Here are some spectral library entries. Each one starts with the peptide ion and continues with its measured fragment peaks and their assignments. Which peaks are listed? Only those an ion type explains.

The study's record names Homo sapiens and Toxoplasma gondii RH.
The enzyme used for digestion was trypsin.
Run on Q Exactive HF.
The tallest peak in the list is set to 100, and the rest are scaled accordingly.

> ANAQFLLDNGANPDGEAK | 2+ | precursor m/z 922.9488
1087.475:100 "y11"
616.294:99 "y6"
1200.560:93 "y12"
1313.627:78 "y13"
972.445:56 "y10"
858.389:40 "y9"
730.339:35 "y7"
712.336:23 "y7-18"
404.216:19 "y4"
628.308:16 "b6-17"
532.251:14 "b5"
914.437:13 "parent-17^2"
368.157:9 "b4-17"
515.227:8 "b5-17"
645.340:8 "b6"
257.125:7 "b3"
Chance of being right: 0.99

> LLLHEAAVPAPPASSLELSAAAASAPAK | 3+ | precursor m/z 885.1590
847.509:100 "b8"
1015.601:71 "b10"
819.942:60 "y18^2"
748.440:42 "b7"
844.457:40 "y10"
1086.591:27 "y12"
1541.831:25 "y17"
957.541:24 "y11"
686.389:17 "y8"
315.204:15 "y3"
757.422:14 "y9"
1199.671:11 "y13"
615.351:11 "y7"
544.313:9 "y6"
473.278:7 "y5"
677.409:7 "b6"
606.362:6 "b5"
771.423:6 "y17^2"
386.243:6 "y4"
944.568:5 "b9"
1069.542:5 "y12-17"
553.300:5 "int PPASSL"
635.353:5 "y14-17^2"
353.183:4 "int PPAS"
535.292:4 "y12-17^2"
Chance of being right: 0.99